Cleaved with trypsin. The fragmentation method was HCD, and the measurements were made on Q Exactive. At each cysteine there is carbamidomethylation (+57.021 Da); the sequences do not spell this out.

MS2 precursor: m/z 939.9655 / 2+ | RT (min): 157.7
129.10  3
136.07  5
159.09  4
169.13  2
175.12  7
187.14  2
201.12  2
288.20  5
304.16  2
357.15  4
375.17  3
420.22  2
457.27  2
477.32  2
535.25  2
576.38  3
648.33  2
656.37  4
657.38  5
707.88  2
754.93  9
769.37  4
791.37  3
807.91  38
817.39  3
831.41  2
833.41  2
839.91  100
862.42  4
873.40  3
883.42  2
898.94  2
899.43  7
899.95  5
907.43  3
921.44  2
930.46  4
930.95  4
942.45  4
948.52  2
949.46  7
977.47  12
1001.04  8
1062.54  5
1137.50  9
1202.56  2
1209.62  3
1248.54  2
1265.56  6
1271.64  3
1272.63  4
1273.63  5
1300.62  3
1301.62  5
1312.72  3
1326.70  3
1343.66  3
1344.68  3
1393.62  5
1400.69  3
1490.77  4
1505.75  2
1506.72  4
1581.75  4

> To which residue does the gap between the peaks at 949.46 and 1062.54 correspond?
That is a gap of 113.08, so it matches leucine or isoleucine (L/I) (residue mass 113.08).

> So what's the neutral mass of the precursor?
The neutral mass is 1877.916 Da, from (m/z − 1.00728) × 2.

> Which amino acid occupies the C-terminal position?
Arginine [R].

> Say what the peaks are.
175.12 → y(1)
201.12 → b(2)
791.37 → y(14)^2+
807.91 → y(15)-CH4SO^2+
817.39 → b(7)
831.41 → y(15)-NH3^2+
839.91 → y(15)^2+
862.42 → y(8)
883.42 → y(16)^2+
930.46 → b(8)
930.95 → precursor-H2O^2+
949.46 → y(9)
1062.54 → y(10)
1209.62 → y(11)
1581.75 → y(14)

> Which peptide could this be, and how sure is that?
LSPPM[+15.9949]QFLSGSVEESVR
Posterior probability: 0.99

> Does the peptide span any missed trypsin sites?
Zero.